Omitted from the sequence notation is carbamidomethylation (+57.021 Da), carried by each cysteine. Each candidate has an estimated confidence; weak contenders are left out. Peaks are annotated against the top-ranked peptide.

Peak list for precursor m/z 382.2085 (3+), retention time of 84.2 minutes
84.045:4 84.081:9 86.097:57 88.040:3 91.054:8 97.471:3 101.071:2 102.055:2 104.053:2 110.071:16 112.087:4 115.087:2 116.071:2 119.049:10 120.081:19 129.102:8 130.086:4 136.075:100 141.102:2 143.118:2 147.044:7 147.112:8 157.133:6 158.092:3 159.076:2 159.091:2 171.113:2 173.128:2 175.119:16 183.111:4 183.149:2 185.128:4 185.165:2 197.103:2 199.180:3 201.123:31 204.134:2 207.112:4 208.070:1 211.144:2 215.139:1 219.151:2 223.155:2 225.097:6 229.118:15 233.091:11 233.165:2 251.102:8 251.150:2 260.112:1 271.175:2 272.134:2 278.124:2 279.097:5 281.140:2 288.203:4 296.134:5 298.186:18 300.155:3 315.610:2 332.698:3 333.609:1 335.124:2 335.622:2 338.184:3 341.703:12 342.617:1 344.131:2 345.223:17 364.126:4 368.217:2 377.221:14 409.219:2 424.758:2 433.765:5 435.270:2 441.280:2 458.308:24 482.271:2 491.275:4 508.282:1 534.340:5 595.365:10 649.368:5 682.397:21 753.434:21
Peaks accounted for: y1 +R = 175.119, y2 +I = 288.203, y3 +G = 345.223, y4 +L = 458.308, y5 +H = 595.365, y5^2 = 298.186, y6 +S = 682.397, y6^2 = 341.703, y7 +A = 753.434, y7^2 = 377.221, y8^2 +L = 433.765, y9^2 +D = 491.275, b2 +YD = 279.097, y1-NH3 = 158.092, y2-NH3 = 271.175, y4-NH3 = 441.280, y6-H2O^2 = 332.698, y7-H2O^2 = 368.217, y8-H2O^2 = 424.758, y9-H2O^2 = 482.271, a2 = 251.102, internal-LG-CO = 143.118, internal-LA-CO = 157.133, internal-AS = 159.076, internal-LG = 171.113, internal-LA = 185.128, internal-SH-CO = 197.103, internal-DL-CO = 201.123, internal-HL-CO = 223.155, internal-SH = 225.097, internal-DL = 229.118, internal-HL = 251.150, internal-ASH-H2O = 278.124, internal-ASH = 296.134, internal-DLA = 300.155, internal-SHL = 338.184, internal-LASH = 409.219, Imm-L/I = 86.097, Imm-D = 88.040, Imm-H = 110.071, Imm-R-NH3 = 112.087, Imm-Y = 136.075
Candidate: YDLASHLGIR
How sure: secure
Elemental formula: C51H81N15O15
Mass error: +0.0 ppm
Bond coverage: 9 of 9
Organism: Mus musculus

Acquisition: Origin (species): Mus musculus. Conditions of this sample: genotype: wild type. Digestion was done with trypsin. The instrument was Q Exactive Plus, and the fragmentation method was HCD.